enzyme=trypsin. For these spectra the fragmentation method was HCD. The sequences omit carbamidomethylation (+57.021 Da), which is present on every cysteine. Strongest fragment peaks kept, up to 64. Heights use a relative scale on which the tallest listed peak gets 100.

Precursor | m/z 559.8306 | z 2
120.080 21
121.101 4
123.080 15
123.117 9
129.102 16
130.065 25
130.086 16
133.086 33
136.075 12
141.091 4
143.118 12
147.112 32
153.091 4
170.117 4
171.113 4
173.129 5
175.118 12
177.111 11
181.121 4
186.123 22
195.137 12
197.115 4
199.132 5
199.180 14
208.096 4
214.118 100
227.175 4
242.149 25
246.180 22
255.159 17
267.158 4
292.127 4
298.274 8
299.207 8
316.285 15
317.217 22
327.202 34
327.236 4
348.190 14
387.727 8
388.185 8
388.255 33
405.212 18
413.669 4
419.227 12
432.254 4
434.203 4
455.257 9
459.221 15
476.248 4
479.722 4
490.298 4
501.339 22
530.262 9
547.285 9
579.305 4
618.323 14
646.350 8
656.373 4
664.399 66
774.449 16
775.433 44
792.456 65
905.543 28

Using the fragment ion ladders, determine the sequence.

The precursor appears at m/z 559.8306 with charge 2+; its neutral mass is 1117.647 Da.

The y ladder begins at 19.018 (water plus a proton) and is read from the C-terminus:
y1 147.112: +128.094 = K
y2 246.180: +99.068 = V
y3 317.217: +71.037 = A
y4 388.255: +71.038 = A
y5 501.339: +113.084 = L/I
y6 664.399: +163.060 = Y
y7 792.456: +128.057 = Q
y8 905.543: +113.087 = L/I
What is left from the last y ion to MH+: 213.11 = a gap consistent with G + R, or N + V

Here is the b series, read from the N-terminus and starting from a proton (1.007):
b2 214.118: +213.111 = a gap consistent with G + R, or N + V
b3 327.202: +113.084 = L/I
b4 455.257: +128.055 = Q
b5 618.323: +163.066 = Y

These singly charged ions give only part of the sequence: <gap 213.111>LQYLAAVK. Read L as L or I.

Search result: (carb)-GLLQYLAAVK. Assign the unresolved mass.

213.111 = (carb)-GL (calculated 213.111)
Calculated mass 1117.650 Da; observed 1117.647 Da.

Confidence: high, 99%
Annotation: 214.12 [b2], 664.40 [y6], 792.46 [y7], 775.43 [y7-NH3], 327.20 [b3], 388.26 [y4], 147.11 [y1], 905.54 [y8], 242.15 [internal LQ], 186.12 [a2], 317.22 [y3], 246.18 [y2], 501.34 [y5], 405.21 [internal LQY], 130.09 [y1-NH3], 129.10 [y1-H2O], 618.32 [b5], 348.19 [internal YLA], 199.18 [internal LL-CO], 136.08 [Y immonium], 143.12 [internal AV-CO], 419.23 [internal YLAA], 455.26 [b4], 299.21 [a3], 292.13 [internal QY], 171.11 [internal AV], 476.25 [internal QYLA], 227.18 [internal LL]